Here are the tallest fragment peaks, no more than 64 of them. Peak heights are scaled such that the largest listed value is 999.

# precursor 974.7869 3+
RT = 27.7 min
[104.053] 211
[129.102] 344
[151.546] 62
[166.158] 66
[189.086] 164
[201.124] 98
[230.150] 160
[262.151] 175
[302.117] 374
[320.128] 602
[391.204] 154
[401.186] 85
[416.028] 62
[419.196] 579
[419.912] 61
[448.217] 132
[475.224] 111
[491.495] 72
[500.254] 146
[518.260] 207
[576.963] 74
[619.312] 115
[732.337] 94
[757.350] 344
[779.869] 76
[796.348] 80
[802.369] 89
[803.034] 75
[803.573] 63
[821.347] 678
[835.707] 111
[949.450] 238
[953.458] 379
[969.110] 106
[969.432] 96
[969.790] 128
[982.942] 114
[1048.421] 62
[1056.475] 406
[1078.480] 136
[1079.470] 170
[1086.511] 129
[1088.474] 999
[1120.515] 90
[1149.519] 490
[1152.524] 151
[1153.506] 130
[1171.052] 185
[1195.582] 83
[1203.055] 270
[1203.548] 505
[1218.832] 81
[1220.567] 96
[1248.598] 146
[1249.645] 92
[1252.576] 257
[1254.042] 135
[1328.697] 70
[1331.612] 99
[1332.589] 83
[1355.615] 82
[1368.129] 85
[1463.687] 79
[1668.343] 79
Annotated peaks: immonium M = 104.053 | b2 = 189.086 | int. VT = 201.124 | int. TK = 230.150 | y2 = 262.151 | b3-H2O = 302.117 | b3 = 320.128 | a4 = 391.204 | b4-H2O = 401.186 | b4 = 419.196 | y4 = 448.217 | y8^2 = 475.224 | b5-H2O = 500.254 | b5 = 518.260 | b6 = 619.312 | y13^2 = 732.337 | y7-CH4SO = 757.350 | y7 = 821.347 | y8 = 949.450 | precursor-CH4SO^3 = 953.458 | precursor-NH3^3 = 969.110 | y19-CH4SO^2 = 1056.475 | y9 = 1078.480 | y19-H2O^2 = 1079.470 | y19^2 = 1088.474 | y10 = 1149.519 | y20^2 = 1152.524 | y21-CH4SO^2 = 1171.052 | y21^2 = 1203.055 | y21^2 M+1 = 1203.548 | y11 = 1248.598 | y22^2 = 1252.576 | b12 = 1331.612 | y13 = 1463.687
Assignment: TSMVVTKPDDQEQSQVAEKPM[Oxidation]EGESR
P(correct): 99%
Lower-ranked matches: none found
Modified residues: oxidation on M21
Calculated mass: 2921.3383 Da
Precursor mass error: +0.2 ppm
Protein: Inter-alpha-trypsin inhibitor heavy chain H4 (ITIH4, Q14624)
Species: Homo sapiens
Precursor neutral mass: 2921.339 Da

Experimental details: Origin (species): Homo sapiens. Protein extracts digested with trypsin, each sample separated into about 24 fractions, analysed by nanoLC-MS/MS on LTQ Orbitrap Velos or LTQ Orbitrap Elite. The fragmentation method was HCD.